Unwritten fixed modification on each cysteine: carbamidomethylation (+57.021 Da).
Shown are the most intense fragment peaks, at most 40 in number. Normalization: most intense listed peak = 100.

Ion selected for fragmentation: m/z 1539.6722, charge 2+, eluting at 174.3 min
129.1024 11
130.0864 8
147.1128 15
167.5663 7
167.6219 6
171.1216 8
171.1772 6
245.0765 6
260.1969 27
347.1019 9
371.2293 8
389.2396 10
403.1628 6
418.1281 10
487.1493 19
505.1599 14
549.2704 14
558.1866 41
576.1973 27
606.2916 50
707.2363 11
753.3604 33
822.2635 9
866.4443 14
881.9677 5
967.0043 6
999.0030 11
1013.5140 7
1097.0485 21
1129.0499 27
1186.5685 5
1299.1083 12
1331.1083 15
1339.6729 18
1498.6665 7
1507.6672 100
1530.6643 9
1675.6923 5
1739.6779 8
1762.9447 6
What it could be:
1. [Acetyl]-MEDSAMDMESM[Oxidation]GPLRPQTFLFGCELK (confidence 80%)
2. [Acetyl]-MEDSAMDM[Oxidation]ESMGPLRPQTFLFGCELK (confidence 20%)
These differ only in where the modification sits.
Measured neutral mass: 3077.330 Da
Labelled peaks (best match): y1-H2O (129.1024), y1-NH3 (130.0864), y1 (147.1128), int(ED) (245.0765), y2 (260.1969), int(GCE) (347.1019), y3-H2O (371.2293), y3 (389.2396), int(CEL) (403.1628), b3 (418.1281), b4-H2O (487.1493), b4 (505.1599), y4 (549.2704), b5-H2O (558.1866), b5 (576.1973), y5 (606.2916), b6 (707.2363), y6 (753.3604), b7 (822.2635), y7 (866.4443), y15^2 (881.9677), y17-CH4SO^2 (967.0043), y17^2 (999.0030), y8 (1013.5140), y19-CH4SO^2 (1097.0485), y19^2 (1129.0499), y20^2 (1186.5685), y23-CH4SO^2 (1299.1083), y23^2 (1331.1083), y11 (1339.6729), parent-CH4SO^2 (1507.6672), parent-H2O^2 (1530.6643), b15 (1739.6779), y15 (1762.9447)

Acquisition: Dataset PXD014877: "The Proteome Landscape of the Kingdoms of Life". Sample conditions: organism: Gallus gallus; fraction: high-pH fraction 7. Proteins were cut into peptides with trypsin. Acquisition: HCD on Q Exactive.